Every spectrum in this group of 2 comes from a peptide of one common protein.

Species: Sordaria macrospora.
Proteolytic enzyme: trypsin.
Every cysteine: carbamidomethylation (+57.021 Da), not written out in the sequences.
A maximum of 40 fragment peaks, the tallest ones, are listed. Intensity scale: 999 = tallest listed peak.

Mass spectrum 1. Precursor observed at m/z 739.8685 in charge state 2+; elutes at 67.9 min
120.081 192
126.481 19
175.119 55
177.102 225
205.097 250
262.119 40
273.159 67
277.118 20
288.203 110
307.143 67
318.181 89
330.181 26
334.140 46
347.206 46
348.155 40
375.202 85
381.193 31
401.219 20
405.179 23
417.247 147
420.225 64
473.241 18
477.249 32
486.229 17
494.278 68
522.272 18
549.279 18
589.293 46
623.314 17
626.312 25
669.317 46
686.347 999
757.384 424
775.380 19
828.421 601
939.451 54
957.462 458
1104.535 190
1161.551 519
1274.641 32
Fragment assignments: y1 175.119, y2 288.203, y3 417.247, y5 589.293, y6 686.347, y7 757.384, y8 828.421, y9 957.462, y10 1104.535, y11 1161.551, y12 1274.641, b2 205.097, b3 318.181, b4 375.202, b5 522.272, y6-NH3 669.317, y9-H2O 939.451, b8-H2O 775.380, a2 177.102, a4 347.206, a5 494.278, FE internal 277.118, GFE internal 334.140, FEA internal 348.155, GFEA internal 405.179, imm(F) 120.081
Peptide call: GFLGFEAAPGDELR
Reliability: 99%

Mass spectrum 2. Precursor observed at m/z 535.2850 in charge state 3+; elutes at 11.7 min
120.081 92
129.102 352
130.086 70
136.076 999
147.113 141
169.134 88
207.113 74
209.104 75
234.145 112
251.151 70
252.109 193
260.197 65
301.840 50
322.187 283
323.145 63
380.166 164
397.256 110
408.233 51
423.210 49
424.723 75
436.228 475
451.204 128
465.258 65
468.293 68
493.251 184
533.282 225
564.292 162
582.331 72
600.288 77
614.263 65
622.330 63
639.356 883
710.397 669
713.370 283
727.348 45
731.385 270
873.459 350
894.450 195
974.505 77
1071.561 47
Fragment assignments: y1 147.113, y2 260.197, y3 397.256, y4 468.293, y5 582.331, y6 639.356, y7 710.397, y8 873.459, y9 974.505, y10 1071.561, b3 322.187, b4 436.228, b5 533.282, b7 731.385, b8 894.450, y1-H2O 129.102, y1-NH3 130.086, y6-NH3 622.330, b7-H2O 713.370, a4 408.233, AH internal 209.104, HI internal 251.151, HN internal 252.109, AHN internal 323.145, GNAH internal 380.166, imm(Y) 136.076
Peptide call: LAHNPPTYAGNAHIK
Reliability: 99%

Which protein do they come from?
Uncharacterized protein (SMACR_04390, A0A8S8ZSW1).

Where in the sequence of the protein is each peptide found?
LAHNPPTYAGNAHIK (38-52), GFLGFEAAPGDELR (180-193).

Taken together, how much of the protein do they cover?
Covered: 29 of 311 residues = 9%.